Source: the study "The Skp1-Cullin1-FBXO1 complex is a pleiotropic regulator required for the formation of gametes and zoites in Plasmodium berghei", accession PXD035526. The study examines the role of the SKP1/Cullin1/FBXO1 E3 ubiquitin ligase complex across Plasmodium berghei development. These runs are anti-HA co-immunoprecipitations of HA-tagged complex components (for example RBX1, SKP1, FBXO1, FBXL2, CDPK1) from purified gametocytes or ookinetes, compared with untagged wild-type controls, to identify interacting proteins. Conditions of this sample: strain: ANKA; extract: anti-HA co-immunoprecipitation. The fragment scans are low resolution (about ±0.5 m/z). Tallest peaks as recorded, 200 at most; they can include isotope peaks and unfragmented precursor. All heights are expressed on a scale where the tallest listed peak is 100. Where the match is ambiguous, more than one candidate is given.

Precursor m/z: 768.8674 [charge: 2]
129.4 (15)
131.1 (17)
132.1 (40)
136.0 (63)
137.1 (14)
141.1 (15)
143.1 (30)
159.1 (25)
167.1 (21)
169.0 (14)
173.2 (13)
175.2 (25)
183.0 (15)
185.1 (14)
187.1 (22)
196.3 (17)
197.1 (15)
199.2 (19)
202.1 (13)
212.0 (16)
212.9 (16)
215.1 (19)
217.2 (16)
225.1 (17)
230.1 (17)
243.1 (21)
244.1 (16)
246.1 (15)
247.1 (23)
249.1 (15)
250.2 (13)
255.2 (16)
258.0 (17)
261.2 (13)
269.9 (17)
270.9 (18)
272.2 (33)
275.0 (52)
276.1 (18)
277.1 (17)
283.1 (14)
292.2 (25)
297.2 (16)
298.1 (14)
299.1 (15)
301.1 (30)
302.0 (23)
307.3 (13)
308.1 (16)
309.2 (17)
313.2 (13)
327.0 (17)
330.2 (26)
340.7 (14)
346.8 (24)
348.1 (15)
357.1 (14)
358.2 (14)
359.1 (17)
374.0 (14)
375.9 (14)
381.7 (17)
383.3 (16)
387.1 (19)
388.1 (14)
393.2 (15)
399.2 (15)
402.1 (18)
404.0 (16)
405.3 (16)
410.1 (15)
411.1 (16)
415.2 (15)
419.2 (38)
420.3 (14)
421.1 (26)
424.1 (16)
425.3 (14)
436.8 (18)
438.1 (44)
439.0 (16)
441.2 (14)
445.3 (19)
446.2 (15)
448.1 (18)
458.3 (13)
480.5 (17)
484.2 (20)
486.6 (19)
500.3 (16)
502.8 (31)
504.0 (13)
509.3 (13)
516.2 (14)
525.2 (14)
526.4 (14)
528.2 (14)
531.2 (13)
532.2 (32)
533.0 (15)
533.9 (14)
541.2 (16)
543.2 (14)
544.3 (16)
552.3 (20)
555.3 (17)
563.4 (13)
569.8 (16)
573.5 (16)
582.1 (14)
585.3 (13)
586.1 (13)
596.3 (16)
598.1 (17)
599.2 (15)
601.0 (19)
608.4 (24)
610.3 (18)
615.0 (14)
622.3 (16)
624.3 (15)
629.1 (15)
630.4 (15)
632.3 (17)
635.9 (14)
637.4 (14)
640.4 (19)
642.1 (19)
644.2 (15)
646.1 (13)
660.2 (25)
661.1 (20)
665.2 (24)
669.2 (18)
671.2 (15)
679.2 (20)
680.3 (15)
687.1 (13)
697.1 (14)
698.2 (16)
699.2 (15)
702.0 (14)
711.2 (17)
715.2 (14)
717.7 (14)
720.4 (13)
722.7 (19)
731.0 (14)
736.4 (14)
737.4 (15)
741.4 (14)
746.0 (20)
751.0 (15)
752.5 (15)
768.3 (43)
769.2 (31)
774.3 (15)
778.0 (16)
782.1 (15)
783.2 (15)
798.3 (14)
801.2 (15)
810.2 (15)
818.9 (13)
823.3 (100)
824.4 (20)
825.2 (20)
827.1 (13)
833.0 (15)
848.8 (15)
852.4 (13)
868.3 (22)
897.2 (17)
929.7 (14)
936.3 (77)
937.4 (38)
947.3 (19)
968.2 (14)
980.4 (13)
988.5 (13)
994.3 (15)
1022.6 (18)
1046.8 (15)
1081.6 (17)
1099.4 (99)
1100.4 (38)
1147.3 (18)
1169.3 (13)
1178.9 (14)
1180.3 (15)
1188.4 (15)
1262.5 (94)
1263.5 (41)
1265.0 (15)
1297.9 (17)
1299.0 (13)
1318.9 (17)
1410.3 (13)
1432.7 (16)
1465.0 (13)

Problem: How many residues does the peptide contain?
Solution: 11 residues long.

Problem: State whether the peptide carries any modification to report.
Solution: Yes: carbamidomethylation on C2.

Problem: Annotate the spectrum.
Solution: y2 at 272.2, y3 at 419.2, y4 at 532.2, y5 at 660.2, y6 at 823.3, y7 at 936.3, y8 at 1099.4, y9 at 1262.5, b2 at 275.0, b3 at 438.1, b4 at 601.0, b2-NH3 at 258.0, a3 at 410.1, imm Y at 136.0, y3+i at 420.3, b3+i at 439.0, y4+i at 533.0, y6+i at 824.4, y7+i at 937.4, y8+i at 1100.4, y9+i at 1263.5

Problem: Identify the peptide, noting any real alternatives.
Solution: NC[+57.0215]YYLYQLFPR (confidence 99%)

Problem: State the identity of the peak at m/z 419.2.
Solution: The m/z 419.2 peak is y3, meaning the last 3 residues (FPR), charge 1+.